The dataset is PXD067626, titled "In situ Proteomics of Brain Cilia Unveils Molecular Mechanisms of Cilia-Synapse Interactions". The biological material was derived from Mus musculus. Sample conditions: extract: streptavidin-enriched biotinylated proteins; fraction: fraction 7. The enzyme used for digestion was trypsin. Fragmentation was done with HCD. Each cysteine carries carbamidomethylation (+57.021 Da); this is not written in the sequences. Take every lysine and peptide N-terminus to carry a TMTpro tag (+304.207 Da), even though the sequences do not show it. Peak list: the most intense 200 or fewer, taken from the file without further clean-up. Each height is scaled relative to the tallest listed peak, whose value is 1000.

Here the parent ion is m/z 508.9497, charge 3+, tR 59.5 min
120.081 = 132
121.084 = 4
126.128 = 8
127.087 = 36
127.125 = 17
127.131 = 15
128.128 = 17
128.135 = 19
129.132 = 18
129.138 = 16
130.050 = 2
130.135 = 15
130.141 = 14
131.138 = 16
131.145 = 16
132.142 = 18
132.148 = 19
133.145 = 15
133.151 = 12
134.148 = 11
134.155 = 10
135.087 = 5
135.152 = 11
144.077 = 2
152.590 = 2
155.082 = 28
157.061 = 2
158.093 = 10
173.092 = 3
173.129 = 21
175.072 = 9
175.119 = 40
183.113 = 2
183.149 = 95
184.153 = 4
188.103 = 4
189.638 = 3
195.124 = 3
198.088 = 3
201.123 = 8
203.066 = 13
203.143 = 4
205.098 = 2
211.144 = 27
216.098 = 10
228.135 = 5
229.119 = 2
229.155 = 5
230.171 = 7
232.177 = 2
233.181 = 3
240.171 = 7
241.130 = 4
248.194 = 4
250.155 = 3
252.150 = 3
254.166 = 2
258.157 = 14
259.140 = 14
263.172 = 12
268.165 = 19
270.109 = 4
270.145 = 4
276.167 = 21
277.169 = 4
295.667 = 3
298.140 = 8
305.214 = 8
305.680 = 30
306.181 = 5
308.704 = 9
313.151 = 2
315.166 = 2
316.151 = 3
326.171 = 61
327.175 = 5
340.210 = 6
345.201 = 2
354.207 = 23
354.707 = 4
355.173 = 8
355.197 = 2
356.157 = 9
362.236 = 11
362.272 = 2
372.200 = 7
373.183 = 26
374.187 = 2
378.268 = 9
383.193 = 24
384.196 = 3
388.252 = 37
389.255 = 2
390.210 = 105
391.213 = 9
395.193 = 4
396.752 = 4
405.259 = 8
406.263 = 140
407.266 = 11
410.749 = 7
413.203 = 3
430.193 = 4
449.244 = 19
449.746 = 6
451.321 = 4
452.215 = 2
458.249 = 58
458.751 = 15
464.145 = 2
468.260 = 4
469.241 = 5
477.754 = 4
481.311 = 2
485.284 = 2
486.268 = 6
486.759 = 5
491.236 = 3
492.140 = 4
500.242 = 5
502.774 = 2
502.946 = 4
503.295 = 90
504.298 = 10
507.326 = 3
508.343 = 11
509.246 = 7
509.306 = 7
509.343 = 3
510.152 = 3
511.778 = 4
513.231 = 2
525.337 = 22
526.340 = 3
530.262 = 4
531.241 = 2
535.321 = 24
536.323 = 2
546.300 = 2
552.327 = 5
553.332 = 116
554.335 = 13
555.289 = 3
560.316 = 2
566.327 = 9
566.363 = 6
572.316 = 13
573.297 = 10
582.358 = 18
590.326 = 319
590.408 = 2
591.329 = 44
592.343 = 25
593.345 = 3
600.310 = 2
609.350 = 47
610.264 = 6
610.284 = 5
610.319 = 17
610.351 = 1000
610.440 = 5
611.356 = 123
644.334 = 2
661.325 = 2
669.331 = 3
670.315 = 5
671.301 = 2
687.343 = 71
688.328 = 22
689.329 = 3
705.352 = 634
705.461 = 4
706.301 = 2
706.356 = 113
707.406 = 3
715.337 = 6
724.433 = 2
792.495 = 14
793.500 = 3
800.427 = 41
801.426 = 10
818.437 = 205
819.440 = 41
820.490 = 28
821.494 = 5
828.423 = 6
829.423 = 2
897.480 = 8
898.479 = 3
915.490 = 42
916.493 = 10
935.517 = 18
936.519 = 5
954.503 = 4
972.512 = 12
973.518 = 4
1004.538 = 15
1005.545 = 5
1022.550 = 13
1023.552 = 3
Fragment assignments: imm F (120.08), imm F M+1 (121.08), reporter (126.13), internal-GP-CO (127.09), reporter (127.13), reporter (127.13), reporter (128.13), reporter (128.14), reporter (129.13), reporter (129.14), reporter (130.14), reporter (130.14), reporter (131.14), reporter (131.15), reporter (132.14), reporter (132.15), reporter (133.15), reporter (133.15), reporter (134.15), reporter (134.16), reporter (135.15), internal-GP (155.08), y1-NH3 (158.09), internal-SL-CO (173.13), internal-DS-CO (175.07), y1 (175.12), internal-SL-H2O (183.11), internal-PL-CO (183.15), internal-PL-CO M+1 (184.15), internal-NT-CO (188.10), internal-NT-H2O (198.09), internal-SL (201.12), internal-DS (203.07), internal-FG (205.10), internal-PL (211.14), internal-NT (216.10), internal-LN (228.14), internal-LD (229.12), y4++ (252.15), y2-H2O (258.16), y2-NH3 (259.14), internal-GPL (268.17), y2 (276.17), y2 M+1 (277.17), y5++ (295.67), internal-LDS-H2O (298.14), intact tag (305.21), internal-SLN (315.17), internal-LDS (316.15), internal-PLD (326.17), internal-PLD M+1 (327.18), y3-H2O (372.20), y3-NH3 (373.18), y3-NH3 M+1 (374.19), a1 (378.27), internal-GPLD (383.19), internal-GPLD M+1 (384.20), y3 (390.21), y3 M+1 (391.21), b1 (406.26), b1 M+1 (407.27), internal-PLDS (413.20), internal-DSLN (430.19), y8-H2O++ (449.24), y8-H2O++ M+1 (449.75), y8++ (458.25), y8++ M+1 (458.75), y9-H2O++ (477.75), y4-H2O (485.28), y4-NH3 (486.27), y9++ (486.76), precursor-H2O+++ (502.95), y4 (503.30), y4 M+1 (504.30), a2 (525.34), a2 M+1 (526.34), b2-H2O (535.32), b2-H2O M+1 (536.32), b2 (553.33), b2 M+1 (554.34), y5-H2O (572.32), y5-NH3 (573.30), a3 (582.36), y5 (590.33), y5 M+1 (591.33), b3-H2O (592.34), b3-H2O M+1 (593.35), b3 (610.35), b3 M+1 (611.36), y6-H2O (687.34), y6-NH3 (688.33), y6-NH3 M+1 (689.33), y6 (705.35), y6 M+1 (706.36), b4 (707.41), a5 (792.50), a5 M+1 (793.50), y7-H2O (800.43), y7-H2O M+1 (801.43), y7 (818.44), y7 M+1 (819.44), b5 (820.49), b5 M+1 (821.49), y8-H2O (897.48), y8-H2O M+1 (898.48), y8 (915.49), y8 M+1 (916.49), b6 (935.52), b6 M+1 (936.52), y9-H2O (954.50), y9 (972.51), y9 M+1 (973.52), b7-H2O (1004.54), b7-H2O M+1 (1005.55), b7 (1022.55), b7 M+1 (1023.55)
Top hit: TFGPLDSLNTR
Posterior probability: 99%
Next best: n/a
Modified residues: only the fixed ones | Precursor error: +0.3 ppm | Share of listed intensity explained: 90% | Backbone bonds with an ion: 10 of 10 | Neutral mass: 1523.827 Da | Order not fixed by the main ion series: none